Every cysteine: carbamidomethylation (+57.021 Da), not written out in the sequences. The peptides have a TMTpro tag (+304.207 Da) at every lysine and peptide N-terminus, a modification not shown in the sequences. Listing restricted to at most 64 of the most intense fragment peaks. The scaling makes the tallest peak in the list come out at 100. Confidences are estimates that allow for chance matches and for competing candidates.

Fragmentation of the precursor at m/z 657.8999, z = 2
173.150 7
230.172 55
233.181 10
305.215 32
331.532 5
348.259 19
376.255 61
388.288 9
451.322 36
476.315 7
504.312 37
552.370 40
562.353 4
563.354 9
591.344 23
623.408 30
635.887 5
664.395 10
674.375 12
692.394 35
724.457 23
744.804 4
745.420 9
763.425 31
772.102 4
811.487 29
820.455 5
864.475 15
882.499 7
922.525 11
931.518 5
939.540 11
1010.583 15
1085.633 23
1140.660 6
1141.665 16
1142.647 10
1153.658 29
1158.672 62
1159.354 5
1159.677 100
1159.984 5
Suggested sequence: AQSTATK (99%)
Modifications: only the fixed ones
Share of listed intensity explained: 54%
Cleavages seen: 6 of 6
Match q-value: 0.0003
Organism: Mus musculus
Fragment assignments: 305.215 [tag ion], 348.259 [a(1)], 376.255 [b(1)], 451.322 [y(1)], 476.315 [a(2)], 504.312 [b(2)], 552.370 [y(2)], 563.354 [a(3)], 591.344 [b(3)], 623.408 [y(3)], 664.395 [a(4)], 692.394 [b(4)], 724.457 [y(4)], 745.420 [b(5)-H2O], 763.425 [b(5)], 811.487 [y(5)], 864.475 [b(6)], 922.525 [y(6)-NH3], 939.540 [y(6)]

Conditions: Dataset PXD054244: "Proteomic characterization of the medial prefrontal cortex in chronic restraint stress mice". Sample from Mus musculus. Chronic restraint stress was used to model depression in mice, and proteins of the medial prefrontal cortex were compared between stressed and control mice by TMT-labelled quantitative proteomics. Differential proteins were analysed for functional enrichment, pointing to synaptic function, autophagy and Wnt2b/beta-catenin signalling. Digestion: trypsin. Instrument used: Orbitrap Fusion Lumos.